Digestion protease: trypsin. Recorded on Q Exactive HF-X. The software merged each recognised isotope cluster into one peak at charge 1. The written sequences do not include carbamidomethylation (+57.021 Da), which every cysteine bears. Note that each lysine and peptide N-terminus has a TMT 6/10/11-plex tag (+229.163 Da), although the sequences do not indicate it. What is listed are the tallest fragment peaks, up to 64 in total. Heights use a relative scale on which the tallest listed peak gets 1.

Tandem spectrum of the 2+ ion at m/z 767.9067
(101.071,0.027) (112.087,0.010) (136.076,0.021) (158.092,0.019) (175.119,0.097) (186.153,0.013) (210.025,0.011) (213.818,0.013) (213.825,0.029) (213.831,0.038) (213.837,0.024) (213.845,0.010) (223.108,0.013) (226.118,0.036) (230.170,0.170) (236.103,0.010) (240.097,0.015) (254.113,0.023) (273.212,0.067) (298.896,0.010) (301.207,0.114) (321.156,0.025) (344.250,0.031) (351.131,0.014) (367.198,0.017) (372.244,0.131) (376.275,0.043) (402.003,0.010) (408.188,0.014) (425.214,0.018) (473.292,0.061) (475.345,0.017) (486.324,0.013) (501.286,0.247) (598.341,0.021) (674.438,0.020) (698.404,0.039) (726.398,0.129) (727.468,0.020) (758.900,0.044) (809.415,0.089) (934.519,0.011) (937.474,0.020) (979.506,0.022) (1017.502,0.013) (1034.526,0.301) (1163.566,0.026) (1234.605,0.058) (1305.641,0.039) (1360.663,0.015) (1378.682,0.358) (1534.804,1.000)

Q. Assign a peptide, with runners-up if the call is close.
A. AAEPQPSSLSYR - 0.99

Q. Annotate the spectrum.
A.
m/z 1534.804: parent
m/z 1034.526: y9
m/z 501.286: b3
m/z 230.170: cleaved tag
m/z 372.244: b2
m/z 726.398: b5
m/z 301.207: b1
m/z 175.119: y1
m/z 809.415: y7
m/z 273.212: a1
m/z 473.292: a3
m/z 1234.605: y11
m/z 758.900: parent-H2O 2+
m/z 698.404: a5
m/z 226.118: internal PQ
m/z 344.250: a2
m/z 101.071: Imm-Q
m/z 1163.566: y10
m/z 321.156: y2-NH3
m/z 979.506: b8-H2O
m/z 598.341: b4
m/z 136.076: Imm-Y
m/z 937.474: y8
m/z 158.092: y1-NH3
m/z 425.214: y3
m/z 408.188: y3-NH3
m/z 1017.502: y9-NH3
m/z 112.087: Imm-R-NH3

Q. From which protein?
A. Membrane-bound glycerophospholipid O-acyltransferase 1 (MBOAT1, Q6ZNC8), residues 2 to 13.

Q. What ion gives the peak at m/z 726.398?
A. That peak, m/z 726.398, is b5: the first 5 residues (AAEPQ), charge 1+.

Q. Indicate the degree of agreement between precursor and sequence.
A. Calc. m/z 767.9068, error -0.1 ppm.

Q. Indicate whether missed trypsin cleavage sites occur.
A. None present.